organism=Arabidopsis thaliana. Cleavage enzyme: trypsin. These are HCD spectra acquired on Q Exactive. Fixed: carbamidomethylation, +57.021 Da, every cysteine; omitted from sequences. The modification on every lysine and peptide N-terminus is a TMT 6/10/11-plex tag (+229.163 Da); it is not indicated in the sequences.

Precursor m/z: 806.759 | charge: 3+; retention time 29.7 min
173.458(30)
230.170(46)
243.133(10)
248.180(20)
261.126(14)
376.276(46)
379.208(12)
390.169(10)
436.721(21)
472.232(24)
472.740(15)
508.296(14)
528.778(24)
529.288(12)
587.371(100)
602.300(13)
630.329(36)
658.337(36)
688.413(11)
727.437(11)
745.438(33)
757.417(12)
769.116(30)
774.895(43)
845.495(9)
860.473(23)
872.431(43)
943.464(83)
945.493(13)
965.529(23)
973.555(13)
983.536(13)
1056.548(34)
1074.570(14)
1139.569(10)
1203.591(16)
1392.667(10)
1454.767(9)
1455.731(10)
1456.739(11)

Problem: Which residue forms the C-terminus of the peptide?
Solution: Lysine, K.

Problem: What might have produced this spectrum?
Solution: NQADVDALM(ox)LELDGTPNK
How sure: 0.99

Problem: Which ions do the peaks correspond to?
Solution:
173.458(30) unknown
230.170(46) cleaved tag
243.133(10) internal LE
248.180(20) unknown
261.126(14) internal LM(ox)
376.276(46) y1
379.208(12) unknown
390.169(10) internal M(ox)LE
436.721(21) unknown
472.232(24) unknown
472.740(15) unknown
508.296(14) unknown
528.778(24) unknown
529.288(12) unknown
587.371(100) y3
602.300(13) unknown
630.329(36) unknown
658.337(36) b4
688.413(11) y4
727.437(11) y5-H2O
745.438(33) y5
757.417(12) b5
769.116(30) unknown
774.895(43) unknown
845.495(9) unknown
860.473(23) y6
872.431(43) b6
943.464(83) b7
945.493(13) unknown
965.529(23) unknown
973.555(13) y7
983.536(13) unknown
1056.548(34) b8
1074.570(14) unknown
1139.569(10) unknown
1203.591(16) b9
1392.667(10) unknown
1454.767(9) unknown
1455.731(10) unknown
1456.739(11) unknown